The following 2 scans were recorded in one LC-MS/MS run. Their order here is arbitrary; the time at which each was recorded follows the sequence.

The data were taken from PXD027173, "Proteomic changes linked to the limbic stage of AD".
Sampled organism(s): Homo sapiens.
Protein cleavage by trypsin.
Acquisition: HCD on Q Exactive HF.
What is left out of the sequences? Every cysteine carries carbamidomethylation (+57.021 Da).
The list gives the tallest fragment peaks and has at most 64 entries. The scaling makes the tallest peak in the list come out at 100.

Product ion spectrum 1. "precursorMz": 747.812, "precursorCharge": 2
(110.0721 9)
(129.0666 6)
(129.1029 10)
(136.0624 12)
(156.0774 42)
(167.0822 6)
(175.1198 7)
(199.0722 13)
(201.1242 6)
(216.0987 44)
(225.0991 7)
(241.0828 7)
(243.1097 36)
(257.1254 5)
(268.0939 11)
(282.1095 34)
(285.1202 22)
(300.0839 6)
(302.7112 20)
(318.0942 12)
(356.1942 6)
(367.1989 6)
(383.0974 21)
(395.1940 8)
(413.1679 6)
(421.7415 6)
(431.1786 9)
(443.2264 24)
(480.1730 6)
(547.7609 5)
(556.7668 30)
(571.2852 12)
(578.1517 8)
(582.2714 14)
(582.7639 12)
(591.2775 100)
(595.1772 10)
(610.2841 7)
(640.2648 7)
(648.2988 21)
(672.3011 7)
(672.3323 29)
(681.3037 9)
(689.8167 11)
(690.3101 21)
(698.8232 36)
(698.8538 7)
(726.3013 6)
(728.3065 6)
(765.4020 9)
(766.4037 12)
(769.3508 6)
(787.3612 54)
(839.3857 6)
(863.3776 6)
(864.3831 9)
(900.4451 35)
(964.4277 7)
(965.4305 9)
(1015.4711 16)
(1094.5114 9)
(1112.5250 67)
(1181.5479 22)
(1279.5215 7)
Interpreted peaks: immonium H 110.0721; y(1) 156.0774; b(2)-NH3 199.0722; internal-SL 201.1242; b(2) 216.0987; y(2)-H2O 225.0991; y(2) 243.1097; b(3)-H3PO4 285.1202; y(3) 356.1942; b(3) 383.0974; y(4) 443.2264; y(10)-H2O(2+) 547.7609; y(10)(2+) 556.7668; y(5) 571.2852; b(5)-NH3 578.1517; y(11)-H3PO4(2+) 591.2775; b(5) 595.1772; b(6)-H3PO4 610.2841; y(11)(2+) 640.2648; y(12)-H3PO4(2+) 648.2988; y(6) 672.3323; precursor-H3PO4(2+) 698.8232; y(7)-H2O 769.3508; y(7) 787.3612; y(8) 900.4451; y(9) 1015.4711; y(10)-H2O 1094.5114; y(10) 1112.5250; y(11)-H3PO4 1181.5479; y(11) 1279.5215
Ranked matches: {"TNS[Phospho]PDLDTQSLSH": 0.99}
RT (min): 60.1

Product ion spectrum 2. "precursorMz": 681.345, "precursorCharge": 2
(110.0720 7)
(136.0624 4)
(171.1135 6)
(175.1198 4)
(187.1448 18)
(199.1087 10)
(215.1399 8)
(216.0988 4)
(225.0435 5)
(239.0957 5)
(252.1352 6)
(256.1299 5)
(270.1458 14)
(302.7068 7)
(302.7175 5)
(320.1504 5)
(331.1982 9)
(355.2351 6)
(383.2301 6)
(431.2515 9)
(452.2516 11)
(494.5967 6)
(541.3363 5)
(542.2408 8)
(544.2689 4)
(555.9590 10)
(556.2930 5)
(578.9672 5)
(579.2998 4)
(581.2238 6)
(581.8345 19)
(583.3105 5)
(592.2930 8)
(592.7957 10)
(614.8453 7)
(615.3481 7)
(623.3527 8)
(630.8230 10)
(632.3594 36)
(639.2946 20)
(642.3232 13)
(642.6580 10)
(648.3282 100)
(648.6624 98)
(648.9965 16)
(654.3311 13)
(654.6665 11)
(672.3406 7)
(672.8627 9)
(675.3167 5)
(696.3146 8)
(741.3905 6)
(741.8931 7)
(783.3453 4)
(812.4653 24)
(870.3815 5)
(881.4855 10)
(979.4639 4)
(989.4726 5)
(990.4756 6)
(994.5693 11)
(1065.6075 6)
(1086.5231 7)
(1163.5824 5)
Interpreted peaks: a(2) 171.1135; b(2) 199.1087; b(3)-H2O 252.1352; b(3) 270.1458; a(4) 355.2351; b(4) 383.2301; y(4) 431.2515; b(5)-H3PO4 452.2516; y(11)-H3PO4(2+) 581.8345; y(11)(2+) 630.8230; precursor-H3PO4(2+) 632.3594; precursor-H2O(2+) 672.3406; y(7) 812.4653; y(8)-H3PO4 881.4855; y(8) 979.4639; y(9)-H3PO4 994.5693; y(10)-H3PO4 1065.6075; y(10) 1163.5824
Ranked matches: {"TPALS[Phospho]PQRPLTT": 0.98}
RT (min): 68.1